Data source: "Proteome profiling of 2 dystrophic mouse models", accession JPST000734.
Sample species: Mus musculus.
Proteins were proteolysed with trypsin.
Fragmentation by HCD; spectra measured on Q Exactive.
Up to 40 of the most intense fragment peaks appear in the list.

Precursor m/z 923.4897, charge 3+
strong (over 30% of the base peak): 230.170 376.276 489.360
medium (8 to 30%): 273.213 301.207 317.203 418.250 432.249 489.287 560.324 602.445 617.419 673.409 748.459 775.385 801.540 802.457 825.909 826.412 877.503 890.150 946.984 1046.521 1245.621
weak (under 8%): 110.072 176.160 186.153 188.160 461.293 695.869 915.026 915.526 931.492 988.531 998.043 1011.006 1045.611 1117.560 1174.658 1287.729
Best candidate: [TMT6plex]-AMK[Succinyl]DEEK[TMT6plex]MELQEMQLK[TMT6plex] (fairly confident)
Chemical formula: C110[13C]12H205N24[15N]3O38S3
Precursor mass error: +2.1 ppm
Backbone bonds with an ion: 10 of 15
Species: Mus musculus
Neutral mass: 2767.447 Da
Order not fixed by the main ion series: K3-D4, E5-K7, M8-E9, L10-Q11
Fragment annotation:
- 376.28: y1
- 489.36: y2
- 617.42: y3
- 748.46: y4
- 877.50: y5
- 301.21: b1
- 432.25: b2
- 775.39: b4
- 695.87: b7^2+
- 825.91: b9^2+
- 1011.01: b12^2+
- 988.53: y6-17
- 273.21: a1
- 230.17: cleaved tag
- 826.41: b9^2+ isotope